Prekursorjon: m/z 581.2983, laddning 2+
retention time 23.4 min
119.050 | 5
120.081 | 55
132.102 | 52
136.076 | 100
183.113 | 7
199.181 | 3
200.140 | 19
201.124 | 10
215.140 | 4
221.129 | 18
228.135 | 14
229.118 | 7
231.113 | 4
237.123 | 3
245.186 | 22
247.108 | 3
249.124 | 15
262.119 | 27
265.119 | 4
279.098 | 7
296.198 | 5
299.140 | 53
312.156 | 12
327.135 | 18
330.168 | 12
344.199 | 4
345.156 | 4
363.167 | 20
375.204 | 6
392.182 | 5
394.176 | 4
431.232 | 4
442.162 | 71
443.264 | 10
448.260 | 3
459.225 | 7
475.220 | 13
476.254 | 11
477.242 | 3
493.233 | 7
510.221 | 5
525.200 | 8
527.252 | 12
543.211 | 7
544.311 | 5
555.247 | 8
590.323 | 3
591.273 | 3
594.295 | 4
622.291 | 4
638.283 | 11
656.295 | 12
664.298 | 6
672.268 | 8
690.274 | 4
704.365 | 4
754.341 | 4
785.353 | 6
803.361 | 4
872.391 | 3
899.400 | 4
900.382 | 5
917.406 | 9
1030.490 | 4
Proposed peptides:
1. YYDITFNLI - 99%
Intensity explained: 82%
Cleavages seen: 7 of 8
Organism: Plasmodium falciparum
Fragment ions: imm F at 120.081, y1 at 132.102, imm Y at 136.076, internal-NL-CO at 200.140, internal-DI-CO at 201.124, internal-IT at 215.140, internal-TF-CO at 221.129, internal-NL at 228.135, internal-DI at 229.118, internal-TF-H2O at 231.113, y2 at 245.186, internal-TF at 249.124, internal-FN at 262.119, internal-YD at 279.098, a2 at 299.140, internal-DIT-H2O at 312.156, b2 at 327.135, internal-DIT at 330.168, internal-TFN-H2O at 345.156, internal-TFN at 363.167, internal-FNL at 375.204, internal-YDI at 392.182, b3 at 442.162, internal-ITFN at 476.254, internal-YDIT at 493.233, a4 at 527.252, b4 at 555.247, y5-NH3 at 590.323, b5-H2O at 638.283, b5 at 656.295, b6-H2O at 785.353, b6 at 803.361, b7-H2O at 899.400, b7-NH3 at 900.382, b7 at 917.406, b8 at 1030.490

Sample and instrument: This sample is of Plasmodium falciparum 3D7 origin. Conditions of this sample: strain: 3D7; material: gametocytes; extract: acid-extracted histones, in-gel digest. Proteolysis: trypsin. The instrument used was Q Exactive Plus.